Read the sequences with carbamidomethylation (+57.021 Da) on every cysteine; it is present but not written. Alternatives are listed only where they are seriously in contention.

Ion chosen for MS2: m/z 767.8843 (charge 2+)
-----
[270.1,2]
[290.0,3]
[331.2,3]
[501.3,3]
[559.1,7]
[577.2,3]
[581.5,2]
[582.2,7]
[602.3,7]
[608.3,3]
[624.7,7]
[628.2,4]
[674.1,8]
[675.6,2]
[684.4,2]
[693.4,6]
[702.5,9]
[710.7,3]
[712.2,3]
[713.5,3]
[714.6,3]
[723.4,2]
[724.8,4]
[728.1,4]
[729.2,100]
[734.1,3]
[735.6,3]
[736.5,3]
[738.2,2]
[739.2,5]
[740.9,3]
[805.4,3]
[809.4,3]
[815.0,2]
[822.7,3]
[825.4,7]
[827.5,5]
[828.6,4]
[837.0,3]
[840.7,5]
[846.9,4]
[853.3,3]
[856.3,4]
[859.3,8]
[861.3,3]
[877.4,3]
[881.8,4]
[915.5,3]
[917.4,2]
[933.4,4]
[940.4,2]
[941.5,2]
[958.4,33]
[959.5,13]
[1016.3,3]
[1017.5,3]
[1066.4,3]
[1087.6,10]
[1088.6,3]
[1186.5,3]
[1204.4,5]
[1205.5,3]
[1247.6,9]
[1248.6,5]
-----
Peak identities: y9 = 958.4, y9 isotope = 959.5, y10 = 1087.6, y11 = 1247.6, b13(2+) = 702.5, y6 = 602.3, b5-H2O = 559.1, b11 = 1204.4, y11 isotope = 1248.6, b8 = 933.4, y5 = 501.3, y7-NH3 = 713.5, y3 = 331.2, y10 isotope = 1088.6, b11-H2O = 1186.5, b11 isotope = 1205.5, b9-H2O = 1016.3, b7 = 805.4, b5 = 577.2, b3-H2O = 270.1
Rank 1: TSVCEPMQTGLKAI 99%
Modified residues: only the fixed ones
Theoretical neutral mass: 1533.7531 Da
Share of listed intensity explained: 34%
Backbone bonds with an ion: 8 of 13
Taxon: Schizosaccharomyces pombe
Residues whose order the peaks leave open: T1-V3, P6-M7, G10-L11, K12-A13

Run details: The sample originates from Schizosaccharomyces pombe OY26. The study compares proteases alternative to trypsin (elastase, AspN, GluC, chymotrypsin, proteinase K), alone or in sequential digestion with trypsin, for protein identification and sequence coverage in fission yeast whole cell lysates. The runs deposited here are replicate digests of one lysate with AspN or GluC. Recorded for this sample: strain: oy26; material: whole cell lysate; extract: in-gel digest with AspN. The enzyme used for digestion was Asp-N. Acquisition: CID on LTQ Orbitrap Elite. Fragment masses are of low resolution, good to about 0.5 m/z.